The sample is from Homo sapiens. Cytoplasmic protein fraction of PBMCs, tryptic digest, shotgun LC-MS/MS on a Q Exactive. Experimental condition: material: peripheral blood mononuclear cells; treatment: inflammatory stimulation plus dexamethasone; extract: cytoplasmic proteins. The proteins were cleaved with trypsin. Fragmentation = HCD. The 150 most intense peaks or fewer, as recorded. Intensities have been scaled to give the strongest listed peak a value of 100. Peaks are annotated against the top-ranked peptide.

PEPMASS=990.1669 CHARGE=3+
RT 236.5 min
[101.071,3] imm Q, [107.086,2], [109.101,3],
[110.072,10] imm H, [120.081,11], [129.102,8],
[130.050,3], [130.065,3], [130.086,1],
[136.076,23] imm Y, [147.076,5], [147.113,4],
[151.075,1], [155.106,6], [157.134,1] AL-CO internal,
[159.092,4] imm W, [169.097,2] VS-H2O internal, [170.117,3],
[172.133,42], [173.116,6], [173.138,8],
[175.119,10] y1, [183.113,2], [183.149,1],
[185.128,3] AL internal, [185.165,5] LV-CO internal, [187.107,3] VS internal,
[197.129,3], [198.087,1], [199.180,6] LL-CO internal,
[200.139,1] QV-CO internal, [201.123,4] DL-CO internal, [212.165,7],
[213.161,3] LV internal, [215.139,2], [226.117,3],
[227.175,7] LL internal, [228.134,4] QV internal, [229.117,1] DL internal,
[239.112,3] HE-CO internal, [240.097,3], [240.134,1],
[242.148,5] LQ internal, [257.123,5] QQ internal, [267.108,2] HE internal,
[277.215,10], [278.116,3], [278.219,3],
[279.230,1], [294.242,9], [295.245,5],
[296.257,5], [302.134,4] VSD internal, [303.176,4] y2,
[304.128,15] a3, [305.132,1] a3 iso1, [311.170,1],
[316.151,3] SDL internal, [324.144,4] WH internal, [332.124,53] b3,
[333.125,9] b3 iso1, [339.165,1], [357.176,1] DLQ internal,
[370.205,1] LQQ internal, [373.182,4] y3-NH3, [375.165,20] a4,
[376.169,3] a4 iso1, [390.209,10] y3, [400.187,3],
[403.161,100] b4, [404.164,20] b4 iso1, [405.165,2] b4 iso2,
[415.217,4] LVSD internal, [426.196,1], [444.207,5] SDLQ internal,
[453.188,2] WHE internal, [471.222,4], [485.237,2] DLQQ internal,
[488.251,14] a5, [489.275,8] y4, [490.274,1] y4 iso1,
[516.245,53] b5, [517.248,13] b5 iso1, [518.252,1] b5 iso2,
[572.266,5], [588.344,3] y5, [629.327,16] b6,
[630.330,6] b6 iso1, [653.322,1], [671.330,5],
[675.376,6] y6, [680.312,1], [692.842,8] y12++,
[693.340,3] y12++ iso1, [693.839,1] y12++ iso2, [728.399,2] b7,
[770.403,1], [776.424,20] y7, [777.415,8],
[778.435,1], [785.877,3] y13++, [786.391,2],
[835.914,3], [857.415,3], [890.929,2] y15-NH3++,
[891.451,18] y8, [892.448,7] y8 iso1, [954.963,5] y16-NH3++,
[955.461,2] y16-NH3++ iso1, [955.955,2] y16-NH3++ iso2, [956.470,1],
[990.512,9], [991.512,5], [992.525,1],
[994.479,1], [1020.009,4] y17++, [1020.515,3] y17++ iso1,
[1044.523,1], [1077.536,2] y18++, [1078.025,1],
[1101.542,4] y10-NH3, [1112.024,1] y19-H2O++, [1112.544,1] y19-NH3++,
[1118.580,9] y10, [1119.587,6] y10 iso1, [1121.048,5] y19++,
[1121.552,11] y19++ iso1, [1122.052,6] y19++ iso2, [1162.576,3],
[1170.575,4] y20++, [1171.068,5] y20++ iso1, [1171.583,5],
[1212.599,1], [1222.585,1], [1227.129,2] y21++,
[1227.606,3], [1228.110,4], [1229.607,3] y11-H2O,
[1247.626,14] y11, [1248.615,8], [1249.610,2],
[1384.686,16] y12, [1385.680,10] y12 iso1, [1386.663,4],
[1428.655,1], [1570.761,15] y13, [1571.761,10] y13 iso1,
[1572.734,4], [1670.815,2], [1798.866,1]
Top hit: [Gln->pyro-Glu]-QGYALLVSDLQQVWHEQVDTSVVSQR
Confidence: very high, 99%
Modifications: cyclisation to pyroglutamate on the N-terminus; Chemical formula: C131H202N36O43; Calculated monoisotopic mass: 2967.4726 Da; Matched intensity: 72%; Backbone bonds with an ion: 19 of 25; Species: Homo sapiens; Measured neutral mass: 2967.479 Da; Stretches of unproven order: Q1-Y3, L10-V13, Q17-V18